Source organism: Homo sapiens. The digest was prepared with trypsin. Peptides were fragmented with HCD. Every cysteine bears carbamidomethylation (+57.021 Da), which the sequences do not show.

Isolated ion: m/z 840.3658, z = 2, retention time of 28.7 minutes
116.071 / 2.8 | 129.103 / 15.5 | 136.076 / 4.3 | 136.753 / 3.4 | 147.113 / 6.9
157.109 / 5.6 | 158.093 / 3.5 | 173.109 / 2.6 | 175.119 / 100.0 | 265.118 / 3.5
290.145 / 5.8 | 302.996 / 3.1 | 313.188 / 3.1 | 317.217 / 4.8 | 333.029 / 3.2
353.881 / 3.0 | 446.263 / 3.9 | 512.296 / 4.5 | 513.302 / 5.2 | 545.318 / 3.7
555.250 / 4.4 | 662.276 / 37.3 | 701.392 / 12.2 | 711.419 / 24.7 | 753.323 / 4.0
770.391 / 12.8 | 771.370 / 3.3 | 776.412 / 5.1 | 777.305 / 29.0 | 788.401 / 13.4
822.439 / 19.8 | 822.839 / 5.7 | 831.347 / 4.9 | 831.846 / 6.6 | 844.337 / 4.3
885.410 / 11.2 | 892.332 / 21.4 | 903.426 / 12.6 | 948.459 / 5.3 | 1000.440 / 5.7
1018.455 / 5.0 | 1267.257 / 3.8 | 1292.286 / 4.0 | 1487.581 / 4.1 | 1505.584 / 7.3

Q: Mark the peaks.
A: 157.109 (y1-H2O); 158.093 (y1-NH3); 175.119 (y1); 290.145 (y2); 545.318 (y4); 662.276 (b5); 753.323 (b12++); 770.391 (y6-H2O); 771.370 (y6-NH3); 777.305 (b6); 788.401 (y6); 831.347 (p-H2O++); 831.846 (p-NH3++); 885.410 (y7-H2O); 892.332 (b7); 903.426 (y7); 1000.440 (y8-H2O); 1018.455 (y8); 1487.581 (b12-H2O)

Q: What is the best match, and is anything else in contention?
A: RCVMDDDNEVRDR (high, 99%)

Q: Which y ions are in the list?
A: y1, y2, y4, y6, y7 and y8.

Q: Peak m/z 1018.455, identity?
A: The peak at m/z 1018.455 is assigned to y8, which represents the last 8 residues (DDNEVRDR), charge 1+.

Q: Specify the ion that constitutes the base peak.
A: m/z 175.119 = y1; the last residue (R), charge 1+.